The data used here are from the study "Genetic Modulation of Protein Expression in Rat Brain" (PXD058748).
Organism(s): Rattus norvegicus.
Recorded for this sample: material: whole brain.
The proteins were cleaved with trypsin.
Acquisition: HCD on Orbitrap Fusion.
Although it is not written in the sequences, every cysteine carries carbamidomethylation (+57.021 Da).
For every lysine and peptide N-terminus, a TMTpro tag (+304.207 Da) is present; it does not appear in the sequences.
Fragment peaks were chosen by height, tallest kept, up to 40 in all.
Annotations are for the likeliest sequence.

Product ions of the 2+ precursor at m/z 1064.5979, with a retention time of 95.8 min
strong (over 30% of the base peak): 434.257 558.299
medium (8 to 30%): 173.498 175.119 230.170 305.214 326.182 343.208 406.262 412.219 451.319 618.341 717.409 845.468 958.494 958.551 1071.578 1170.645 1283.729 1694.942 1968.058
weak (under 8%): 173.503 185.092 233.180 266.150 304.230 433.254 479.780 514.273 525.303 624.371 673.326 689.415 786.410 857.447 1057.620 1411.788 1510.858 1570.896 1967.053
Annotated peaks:
175.119: y_1
343.208: y_3
558.299: y_6
673.326: y_7
786.410: y_8
857.447: y_9
958.494: y_10
1071.578: y_11
1170.645: y_12
1283.729: y_13
1411.788: y_14
1510.858: y_15
1694.942: y_17
434.257: b_1
618.341: b_3
717.409: b_4
845.468: b_5
958.551: b_6
1057.620: b_7
1570.896: b_12
326.182: y_3-NH3
406.262: a_1
689.415: a_4
185.092: PS internal
412.219: PSVQ internal
525.303: PSVQL internal
624.371: PSVQLV internal
305.214: whole tag
Possible sequences:
1) EPSVQLVLTALDGGTPAR - 0.99
Share of listed intensity explained: 87%; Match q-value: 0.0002; Protein match: Protocadherin gamma-C3 (Pcdhgc3, I6LBX8); Position in protein: 207-224; Organism: Rattus norvegicus